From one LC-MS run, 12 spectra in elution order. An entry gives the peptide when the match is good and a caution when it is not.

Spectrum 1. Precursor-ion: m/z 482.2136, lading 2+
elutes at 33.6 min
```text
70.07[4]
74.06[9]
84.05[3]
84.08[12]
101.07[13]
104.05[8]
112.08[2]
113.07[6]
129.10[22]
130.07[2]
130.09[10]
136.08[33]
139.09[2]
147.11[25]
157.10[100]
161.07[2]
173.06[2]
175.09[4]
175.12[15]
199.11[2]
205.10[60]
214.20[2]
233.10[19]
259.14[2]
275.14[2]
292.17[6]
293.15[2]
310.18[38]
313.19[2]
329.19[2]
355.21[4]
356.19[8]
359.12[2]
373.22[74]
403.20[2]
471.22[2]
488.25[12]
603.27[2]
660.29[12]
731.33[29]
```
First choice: TMAGDDPTR
P(correct): 99%
Formula: C37H62N12O16S
Cleavages seen: 6 of 8
Protein's organism: Staphylococcus aureus
Neutral mass: 962.413 Da
Termini: one end was not made by the enzyme
Peak labels:
175.12,y(1)
373.22,y(3)
488.25,y(4)
603.27,y(5)
660.29,y(6)
731.33,y(7)
233.10,b(2)
259.14,y(2)-NH3
355.21,y(3)-H2O
356.19,y(3)-NH3
471.22,y(4)-NH3
74.06,a(1)
205.10,a(2)
173.06,GD internal
199.11,PT internal
359.12,AGDD internal
70.07,Imm-P
104.05,Imm-M

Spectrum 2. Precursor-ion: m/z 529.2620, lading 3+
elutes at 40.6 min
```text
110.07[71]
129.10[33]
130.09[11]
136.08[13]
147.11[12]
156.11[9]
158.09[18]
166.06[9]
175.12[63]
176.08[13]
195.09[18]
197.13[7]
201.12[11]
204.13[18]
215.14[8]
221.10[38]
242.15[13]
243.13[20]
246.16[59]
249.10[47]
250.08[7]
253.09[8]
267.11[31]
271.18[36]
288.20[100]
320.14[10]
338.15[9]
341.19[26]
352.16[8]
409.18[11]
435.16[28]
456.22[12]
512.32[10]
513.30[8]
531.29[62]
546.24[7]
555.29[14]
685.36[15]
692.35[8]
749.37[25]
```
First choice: EHAN(deam)IGTIGHVDHGK
P(correct): 95%
Formula: C67H104N22O23
Cleavages seen: 9 of 14
Protein's organism: Staphylococcus aureus
Neutral mass: 1584.764 Da
Peak labels:
147.11,y(1)
204.13,y(2)
341.19,y(3)
456.22,y(4)
555.29,y(5)
692.35,y(6)
749.37,y(7)
267.11,b(2)
338.15,b(3)
129.10,y(1)-H2O
130.09,y(1)-NH3
249.10,b(2)-H2O
320.14,b(3)-H2O
435.16,b(4)-H2O
352.16,HVD internal
409.18,GHVD internal
110.07,Imm-H

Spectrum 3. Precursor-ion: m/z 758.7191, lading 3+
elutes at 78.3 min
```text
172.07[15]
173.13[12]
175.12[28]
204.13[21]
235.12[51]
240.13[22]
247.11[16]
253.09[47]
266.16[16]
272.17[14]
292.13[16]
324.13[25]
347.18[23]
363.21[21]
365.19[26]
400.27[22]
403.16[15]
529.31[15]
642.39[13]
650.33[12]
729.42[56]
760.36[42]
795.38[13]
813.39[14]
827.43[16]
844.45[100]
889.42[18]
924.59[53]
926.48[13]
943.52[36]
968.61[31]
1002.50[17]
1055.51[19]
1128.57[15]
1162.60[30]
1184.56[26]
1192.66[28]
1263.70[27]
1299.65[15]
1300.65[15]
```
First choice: NIHPTYSLEEFVN(deam)SLEKPR
P(correct): 99%
Formula: C102H156N26O33
Cleavages seen: 13 of 18
Protein's organism: Staphylococcus aureus
Neutral mass: 2273.135 Da
Peak labels:
175.12,y(1)
272.17,y(2)
400.27,y(3)
529.31,y(4)
642.39,y(5)
729.42,y(6)
844.45,y(7)
943.52,y(8)
365.19,b(3)
813.39,b(7)
926.48,b(8)
1055.51,b(9)
1184.56,b(10)
827.43,y(7)-NH3
347.18,b(3)-H2O
795.38,b(7)-H2O
235.12,HP internal

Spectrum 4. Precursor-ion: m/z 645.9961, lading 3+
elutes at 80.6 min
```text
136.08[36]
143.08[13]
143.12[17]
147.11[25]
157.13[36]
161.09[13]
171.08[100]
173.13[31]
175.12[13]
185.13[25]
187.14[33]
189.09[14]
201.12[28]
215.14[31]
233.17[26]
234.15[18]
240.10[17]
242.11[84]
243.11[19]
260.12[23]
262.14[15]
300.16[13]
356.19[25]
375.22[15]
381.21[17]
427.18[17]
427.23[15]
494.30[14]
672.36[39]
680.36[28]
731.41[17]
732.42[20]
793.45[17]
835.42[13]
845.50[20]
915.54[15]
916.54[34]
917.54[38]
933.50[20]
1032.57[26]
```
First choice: AVMLSGETAAGLYPEEAVK
P(correct): 60%
Not ruled out: other - 40%
Neutral mass: 1934.966 Da
Peak labels:
147.11,y(1)
672.36,y(6)
835.42,y(7)
143.12,a(2)
136.08,Imm-Y

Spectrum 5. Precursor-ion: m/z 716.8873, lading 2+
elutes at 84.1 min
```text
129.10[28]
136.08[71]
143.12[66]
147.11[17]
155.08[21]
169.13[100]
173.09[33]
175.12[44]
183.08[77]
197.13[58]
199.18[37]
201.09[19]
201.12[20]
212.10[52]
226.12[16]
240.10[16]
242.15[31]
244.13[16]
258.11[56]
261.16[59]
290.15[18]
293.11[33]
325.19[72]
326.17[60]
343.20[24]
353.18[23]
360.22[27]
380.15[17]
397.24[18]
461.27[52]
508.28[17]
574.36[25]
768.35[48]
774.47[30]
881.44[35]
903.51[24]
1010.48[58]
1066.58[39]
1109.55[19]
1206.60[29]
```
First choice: IIPVEISVYEDR
P(correct): 99%
Formula: C65H105N15O21
Cleavages seen: 7 of 11
Protein's organism: Staphylococcus aureus
Neutral mass: 1431.760 Da
Termini: one end was not made by the enzyme
Peak labels:
175.12,y(1)
290.15,y(2)
768.35,y(6)
881.44,y(7)
1010.48,y(8)
1109.55,y(9)
1206.60,y(10)
199.18,a(2)
326.17,PVE internal
136.08,Imm-Y

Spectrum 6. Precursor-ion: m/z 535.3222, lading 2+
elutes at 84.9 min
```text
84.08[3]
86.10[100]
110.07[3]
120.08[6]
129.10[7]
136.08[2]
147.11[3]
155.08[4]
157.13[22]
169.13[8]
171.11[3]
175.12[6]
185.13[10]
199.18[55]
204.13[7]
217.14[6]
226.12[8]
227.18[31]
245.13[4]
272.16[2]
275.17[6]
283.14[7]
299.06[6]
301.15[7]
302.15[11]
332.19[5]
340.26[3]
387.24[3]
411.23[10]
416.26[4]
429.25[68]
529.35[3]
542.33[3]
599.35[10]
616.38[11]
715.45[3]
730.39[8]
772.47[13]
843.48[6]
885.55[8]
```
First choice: IILMGLPGAGK
P(correct): 90%
Formula: C49H88N12O12S
Cleavages seen: 9 of 10
Protein's organism: Staphylococcus aureus
Neutral mass: 1068.630 Da
Termini: one end was not made by the enzyme
Peak labels:
147.11,y(1)
204.13,y(2)
275.17,y(3)
332.19,y(4)
429.25,y(5)
542.33,y(6)
599.35,y(7)
730.39,y(8)
843.48,y(9)
227.18,b(2)
340.26,b(3)
129.10,y(1)-H2O
199.18,a(2)
155.08,PG internal
171.11,GL internal
217.14,LM-CO internal
226.12,PGA internal
245.13,LM internal
283.14,PGAG internal
302.15,LMG internal
84.08,Imm-K-NH3
86.10,Imm-L/I

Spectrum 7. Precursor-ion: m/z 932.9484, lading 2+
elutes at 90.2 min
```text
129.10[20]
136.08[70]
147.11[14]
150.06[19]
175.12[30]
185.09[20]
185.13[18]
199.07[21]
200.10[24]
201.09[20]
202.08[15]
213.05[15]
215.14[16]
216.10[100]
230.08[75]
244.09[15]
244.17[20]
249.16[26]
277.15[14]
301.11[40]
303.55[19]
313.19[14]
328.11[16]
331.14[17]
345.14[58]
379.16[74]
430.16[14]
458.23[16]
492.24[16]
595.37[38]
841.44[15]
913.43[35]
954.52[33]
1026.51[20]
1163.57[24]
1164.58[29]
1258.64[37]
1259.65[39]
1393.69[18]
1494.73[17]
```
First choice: TNEIAGDGTTTATVLAQAM
P(correct): 80%
Not ruled out: other - 20%
Neutral mass: 1863.882 Da
Peak labels:
150.06,y(1)
216.10,b(2)
345.14,b(3)
458.23,b(4)
331.14,y(3)-H2O
199.07,b(2)-NH3
328.11,b(3)-NH3
230.08,GDG internal
244.09,AGD internal
301.11,AGDG internal
313.19,LAQ internal

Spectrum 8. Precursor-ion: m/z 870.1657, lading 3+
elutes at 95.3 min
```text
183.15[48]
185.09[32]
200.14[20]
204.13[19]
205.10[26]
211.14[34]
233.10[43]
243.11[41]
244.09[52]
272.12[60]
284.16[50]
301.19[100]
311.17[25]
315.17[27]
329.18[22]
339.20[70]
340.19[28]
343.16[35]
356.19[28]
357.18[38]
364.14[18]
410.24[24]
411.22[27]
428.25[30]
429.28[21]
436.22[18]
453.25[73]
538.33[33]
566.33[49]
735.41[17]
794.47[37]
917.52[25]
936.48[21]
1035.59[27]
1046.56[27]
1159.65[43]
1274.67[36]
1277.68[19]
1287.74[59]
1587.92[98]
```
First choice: VGN(deam)ALPLQNIPVGTVVHNIELKPGK
P(correct): 85%
Not ruled out: other - 15%
Formula: C118H198N32O34
Cleavages seen: 7 of 24
Protein's organism: Staphylococcus aureus
Neutral mass: 2607.475 Da
Peak labels:
204.13,y(2)
301.19,y(3)
429.28,y(4)
1035.59,y(9)
1587.92,y(15)
794.47,y(15)++
272.12,b(3)
343.16,b(4)
284.16,y(3)-NH3
315.17,a(4)
244.09,GN(deam)A internal
339.20,PLQ internal
356.19,LQN internal
357.18,NIE internal
453.25,PLQN internal
566.33,PLQNI internal

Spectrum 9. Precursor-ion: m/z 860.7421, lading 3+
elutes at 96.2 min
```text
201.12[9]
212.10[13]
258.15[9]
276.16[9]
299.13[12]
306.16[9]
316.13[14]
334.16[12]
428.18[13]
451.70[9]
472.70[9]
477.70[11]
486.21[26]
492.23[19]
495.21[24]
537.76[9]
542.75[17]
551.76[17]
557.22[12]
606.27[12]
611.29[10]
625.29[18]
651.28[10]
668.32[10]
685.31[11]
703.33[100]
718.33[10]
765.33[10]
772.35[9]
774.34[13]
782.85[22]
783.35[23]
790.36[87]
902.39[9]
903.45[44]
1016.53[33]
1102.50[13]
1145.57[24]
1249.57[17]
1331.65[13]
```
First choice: NN(deam)GGGHLNHSLFWELLSPNSEEK
P(correct): 80%
Not ruled out: N(deam)NGGGHLNHSLFWELLSPNSEEK - 15%
Protein's organism: Staphylococcus aureus
Neutral mass: 2579.204 Da
Peak labels, taking the likeliest candidate:
276.16,y(2)
492.23,y(4)
606.27,y(5)
703.33,y(6)
790.36,y(7)
903.45,y(8)
1016.53,y(9)
1145.57,y(10)
1331.65,y(11)
651.28,b(7)
765.33,b(8)
902.39,b(9)
451.70,b(9)++
495.21,b(10)++
1102.50,b(11)
551.76,b(11)++
1249.57,b(12)
625.29,b(12)++
718.33,b(13)++
782.85,b(14)++
258.15,y(2)-H2O
685.31,y(6)-H2O
772.35,y(7)-H2O
486.21,b(10)-H2O++
542.75,b(11)-H2O++
774.34,b(14)-NH3++
201.12,SL internal
212.10,PN internal
299.13,SPN internal
306.16,FW-CO internal
316.13,WE internal
334.16,FW internal
428.18,PNSE internal
557.22,PNSEE internal
783.35,b(14)++ iso1

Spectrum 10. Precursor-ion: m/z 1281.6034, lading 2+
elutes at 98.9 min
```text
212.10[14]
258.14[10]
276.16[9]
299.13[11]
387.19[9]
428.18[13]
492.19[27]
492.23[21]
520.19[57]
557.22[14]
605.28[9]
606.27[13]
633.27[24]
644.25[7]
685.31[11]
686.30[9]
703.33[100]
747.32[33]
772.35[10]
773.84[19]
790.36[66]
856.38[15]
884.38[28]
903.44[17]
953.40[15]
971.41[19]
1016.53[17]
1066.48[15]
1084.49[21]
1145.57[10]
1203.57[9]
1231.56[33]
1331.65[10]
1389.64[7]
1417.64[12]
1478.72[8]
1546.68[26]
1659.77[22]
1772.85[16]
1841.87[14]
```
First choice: N(-nh3)NGGGHLNHSLFWELLSPNSEEK
P(correct): 35%
Not ruled out: NN(-nh3)GGGHLNHSLFWELLSPNSEEK - 35%; other - 30%
Neutral mass: 2561.192 Da
Peak labels, taking the likeliest candidate:
276.16,y(2)
492.23,y(4)
606.27,y(5)
703.33,y(6)
790.36,y(7)
903.44,y(8)
1016.53,y(9)
1145.57,y(10)
1331.65,y(11)
1478.72,y(12)
520.19,b(6)
633.27,b(7)
747.32,b(8)
884.38,b(9)
971.41,b(10)
1084.49,b(11)
1231.56,b(12)
1417.64,b(13)
1546.68,b(14)
773.84,b(14)++
1659.77,b(15)
1772.85,b(16)
258.14,y(2)-H2O
387.19,y(3)-H2O
685.31,y(6)-H2O
686.30,y(6)-NH3
772.35,y(7)-H2O
953.40,b(10)-H2O
1066.48,b(11)-H2O
1841.87,b(17)-H2O
492.19,a(6)
605.28,a(7)
856.38,a(9)
1203.57,a(12)
1389.64,a(13)
212.10,PN internal
299.13,SPN internal
428.18,PNSE internal
557.22,PNSEE internal

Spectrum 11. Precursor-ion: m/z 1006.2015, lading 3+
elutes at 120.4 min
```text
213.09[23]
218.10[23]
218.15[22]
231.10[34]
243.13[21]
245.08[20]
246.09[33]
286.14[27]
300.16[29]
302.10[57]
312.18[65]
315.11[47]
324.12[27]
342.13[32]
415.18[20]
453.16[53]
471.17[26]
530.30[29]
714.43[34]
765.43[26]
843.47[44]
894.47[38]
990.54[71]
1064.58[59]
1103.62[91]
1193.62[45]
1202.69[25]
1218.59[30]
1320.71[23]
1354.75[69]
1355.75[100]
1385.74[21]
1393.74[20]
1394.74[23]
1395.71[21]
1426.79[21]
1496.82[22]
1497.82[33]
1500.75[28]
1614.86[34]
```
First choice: IYHPVTVAQAADELLSLEGIEASYVVAR at M+2
P(correct): 60%
Not ruled out: other - 40%
Neutral mass: 3015.583 Da (M+2 peak)
Peak labels:
765.43,y(7)
894.47,y(8)
1064.58,y(10)
1193.62,y(11)
1393.74,y(13)
1394.74,y(13) iso1

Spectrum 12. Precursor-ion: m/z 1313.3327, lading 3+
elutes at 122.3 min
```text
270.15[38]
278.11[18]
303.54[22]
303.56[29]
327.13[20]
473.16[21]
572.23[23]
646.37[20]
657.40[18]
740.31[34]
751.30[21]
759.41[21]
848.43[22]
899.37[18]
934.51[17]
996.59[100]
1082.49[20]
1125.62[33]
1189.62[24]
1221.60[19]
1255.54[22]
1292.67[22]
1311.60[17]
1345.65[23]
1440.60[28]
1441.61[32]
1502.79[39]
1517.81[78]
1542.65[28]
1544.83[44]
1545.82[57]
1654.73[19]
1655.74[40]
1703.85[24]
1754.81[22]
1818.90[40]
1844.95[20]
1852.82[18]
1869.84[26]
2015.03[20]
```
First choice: LSSIMGLNATFIFTHDSIAVGEDGPTHEPIEQLAGLR at M+1
P(correct): 45%
Not ruled out: LSSIMGLN(deam)ATFIFTHDSIAVGEDGPTHEPIEQLAGLR - 15%; other - 40%
Neutral mass: 3936.976 Da (M+1 peak)
Peak labels, taking the likeliest candidate:
657.40,y(6)
996.59,y(9)
1125.62,y(10)
1517.81,y(14)
759.41,y(14)++
1818.90,y(17)
270.15,b(3)-H2O

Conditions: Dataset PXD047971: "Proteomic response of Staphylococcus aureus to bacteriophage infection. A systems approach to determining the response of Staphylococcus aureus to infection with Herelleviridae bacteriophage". The sample material stems from Staphylococcus aureus. Experimental condition: strain: SA191REV (sequence type 239); material: cells; medium: LB. Digestion protease: trypsin. Instrument | Q Exactive HF.